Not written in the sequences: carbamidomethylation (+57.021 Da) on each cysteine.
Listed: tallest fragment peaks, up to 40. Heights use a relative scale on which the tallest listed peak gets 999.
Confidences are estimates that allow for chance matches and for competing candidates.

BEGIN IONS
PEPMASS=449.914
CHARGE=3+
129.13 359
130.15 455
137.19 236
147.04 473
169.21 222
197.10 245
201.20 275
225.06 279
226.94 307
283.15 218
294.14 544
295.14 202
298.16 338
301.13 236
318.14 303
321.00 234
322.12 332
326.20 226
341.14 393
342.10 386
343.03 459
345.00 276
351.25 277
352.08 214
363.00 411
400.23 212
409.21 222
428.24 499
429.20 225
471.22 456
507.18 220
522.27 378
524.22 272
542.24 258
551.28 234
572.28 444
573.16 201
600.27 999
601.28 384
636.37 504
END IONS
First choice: GREQELIDIFK
Estimated probability: 99%
Runners-up: -
Modifications: none
Source protein: Phosphoribosylformylglycinamidine synthase subunit PurL (purL, Q111N1)
Protein's organism: Trichodesmium erythraeum
Ion assignments: 147.04 -> y1, 197.10 -> b2-NH3, 294.14 -> y2, 301.13 -> b5 2+, 318.14 -> y5 2+, 326.20 -> b3-NH3, 343.03 -> b3, 471.22 -> b4 or b8 2+, 522.27 -> y4, 600.27 -> b5

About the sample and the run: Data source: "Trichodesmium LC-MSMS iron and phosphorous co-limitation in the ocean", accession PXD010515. Species sampled: Trichodesmium erythraeum IMS101. Sample conditions: strain: IMS101. Proteins were subjected to digestion with trypsin. The instrument used was Orbitrap Fusion. Expect fragment mass errors of up to 0.5 m/z.